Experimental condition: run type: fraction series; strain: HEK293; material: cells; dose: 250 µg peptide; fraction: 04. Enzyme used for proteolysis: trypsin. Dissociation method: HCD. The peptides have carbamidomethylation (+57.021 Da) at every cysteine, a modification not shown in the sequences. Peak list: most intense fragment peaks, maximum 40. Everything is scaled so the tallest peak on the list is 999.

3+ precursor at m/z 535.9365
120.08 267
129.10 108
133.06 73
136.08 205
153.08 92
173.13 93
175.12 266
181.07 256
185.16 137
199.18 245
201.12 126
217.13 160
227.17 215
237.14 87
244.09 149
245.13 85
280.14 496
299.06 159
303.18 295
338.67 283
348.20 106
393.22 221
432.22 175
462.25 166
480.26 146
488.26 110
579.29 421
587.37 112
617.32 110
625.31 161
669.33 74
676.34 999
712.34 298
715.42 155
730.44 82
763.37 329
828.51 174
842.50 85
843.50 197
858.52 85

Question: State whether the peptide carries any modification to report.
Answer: Yes, it carries carbamylation on the N-terminus.

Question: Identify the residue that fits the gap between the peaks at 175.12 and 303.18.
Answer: The interval measures 128.06 and matches glutamine (Q), residue mass 128.06.

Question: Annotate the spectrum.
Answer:
- y1 +R, 175.12
- y2 +Q, 303.18
- y3 +E, 432.22
- y4 +F, 579.29
- y5 +P, 676.34
- y5(2+), 338.67
- y6 +S, 763.37
- b1 +[Carbamyl]-H, 181.07
- b2 +V, 280.14
- b3 +I, 393.22
- b4 +S, 480.26
- b4-H2O, 462.25
- b5-H2O, 625.31
- b6-H2O, 712.34
- a1, 153.08
- int(IS-CO), 173.13
- int(IS), 201.12
- int(PF-CO), 217.13
- int(PF), 245.13
- immonium F, 120.08
- immonium Y, 136.08

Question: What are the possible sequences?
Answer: [Carbamyl]-HVISYSLSPFEQR
Confidence: confident